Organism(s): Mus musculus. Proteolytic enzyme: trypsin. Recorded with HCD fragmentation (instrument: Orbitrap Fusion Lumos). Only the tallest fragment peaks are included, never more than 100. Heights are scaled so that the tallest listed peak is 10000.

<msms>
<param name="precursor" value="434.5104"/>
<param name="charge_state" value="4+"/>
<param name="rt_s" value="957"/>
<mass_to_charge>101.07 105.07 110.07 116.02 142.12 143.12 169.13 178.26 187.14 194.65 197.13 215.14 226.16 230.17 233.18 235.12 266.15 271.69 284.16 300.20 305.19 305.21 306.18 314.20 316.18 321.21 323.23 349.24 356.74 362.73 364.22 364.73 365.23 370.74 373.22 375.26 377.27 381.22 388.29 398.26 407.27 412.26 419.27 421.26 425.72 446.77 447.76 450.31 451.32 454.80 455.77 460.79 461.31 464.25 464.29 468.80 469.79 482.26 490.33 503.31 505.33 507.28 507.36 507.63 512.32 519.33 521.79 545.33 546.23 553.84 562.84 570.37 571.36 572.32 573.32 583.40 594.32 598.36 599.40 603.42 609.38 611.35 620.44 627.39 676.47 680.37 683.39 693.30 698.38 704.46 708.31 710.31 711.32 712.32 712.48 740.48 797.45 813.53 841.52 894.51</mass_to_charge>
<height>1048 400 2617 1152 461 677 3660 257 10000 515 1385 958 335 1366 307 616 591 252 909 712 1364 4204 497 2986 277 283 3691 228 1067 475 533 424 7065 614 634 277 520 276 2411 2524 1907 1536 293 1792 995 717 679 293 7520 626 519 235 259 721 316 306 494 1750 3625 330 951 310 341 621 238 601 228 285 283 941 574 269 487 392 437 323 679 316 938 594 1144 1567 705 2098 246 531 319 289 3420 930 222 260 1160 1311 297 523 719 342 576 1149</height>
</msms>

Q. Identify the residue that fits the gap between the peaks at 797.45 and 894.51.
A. The gap amounts to 97.06; the matching residue is proline (P) at residue mass 97.05.

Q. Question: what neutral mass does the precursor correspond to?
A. Neutral mass: 1734.012 Da; formula: (m/z − 1.00728) × 4.

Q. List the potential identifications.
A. TLGK[+304.2071]HPVSC[+57.0215]K[+304.2071] 99%

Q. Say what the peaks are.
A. 110.07 -> Imm-H | 187.14 -> a2 | 197.13 -> b2-H2O | 215.14 -> b2 | 226.16 -> y1²⁺ | 266.15 -> internal PVS-H2O | 284.16 -> internal PVS | 305.21 -> whole tag | 306.18 -> y2²⁺ | 412.26 -> b5-H2O²⁺ | 421.26 -> b5²⁺ | 447.76 -> y5²⁺ | 451.32 -> y1 | 460.79 -> b6-H2O²⁺ | 469.79 -> b6²⁺ | 507.28 -> y6-H2O²⁺ | 507.63 -> y8³⁺ | 519.33 -> b7²⁺ | 545.33 -> y9³⁺ | 553.84 -> b8-H2O²⁺ | 562.84 -> b8²⁺ | 594.32 -> y2-NH3 | 603.42 -> internal LGK[+304.2071] | 611.35 -> y2 | 627.39 -> internal GK[+304.2071]H | 676.47 -> a4 | 680.37 -> y3-H2O | 698.38 -> y3 | 704.46 -> b4 | 740.48 -> internal LGK[+304.2071]H | 797.45 -> y4 | 813.53 -> a5 | 841.52 -> b5 | 894.51 -> y5

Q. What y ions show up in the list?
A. y1, y2, y3, y4, y5, y8 and y9.